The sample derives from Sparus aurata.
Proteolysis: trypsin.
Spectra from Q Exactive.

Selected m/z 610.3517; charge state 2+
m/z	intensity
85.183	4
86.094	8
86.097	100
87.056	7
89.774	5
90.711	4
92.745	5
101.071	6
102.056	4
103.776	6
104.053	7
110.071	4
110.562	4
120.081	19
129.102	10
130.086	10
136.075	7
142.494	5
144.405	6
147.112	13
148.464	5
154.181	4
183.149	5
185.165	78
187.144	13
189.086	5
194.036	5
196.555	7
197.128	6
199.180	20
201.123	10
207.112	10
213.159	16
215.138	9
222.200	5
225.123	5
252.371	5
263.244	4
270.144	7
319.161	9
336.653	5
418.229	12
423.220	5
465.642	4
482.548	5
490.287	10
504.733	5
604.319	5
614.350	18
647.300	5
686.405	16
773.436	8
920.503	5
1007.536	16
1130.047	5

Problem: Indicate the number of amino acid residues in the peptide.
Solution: It contains 11 residues.

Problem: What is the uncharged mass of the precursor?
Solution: Taking the proton mass 1.00728 off the m/z and then multiplying by 2 gives 1218.689 Da.

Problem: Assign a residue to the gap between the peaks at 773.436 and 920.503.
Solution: The interval measures 147.067 and matches phenylalanine (F), residue mass 147.068.

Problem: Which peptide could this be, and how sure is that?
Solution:
1. VISFSPVTELK [high, 99%]

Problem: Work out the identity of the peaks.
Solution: 86.097: imm L/I, 102.056: imm E, 120.081: imm F, 129.102: y1-H2O, 130.086: y1-NH3, 147.112: y1, 185.165: a2, 197.128: internal PV, 201.123: internal IS, 213.159: b2, 490.287: y4, 686.405: y6, 773.436: y7, 920.503: y8, 1007.536: y9

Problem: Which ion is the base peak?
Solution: Peak m/z 86.097 -> imm L/I: the immonium ion of leucine or isoleucine.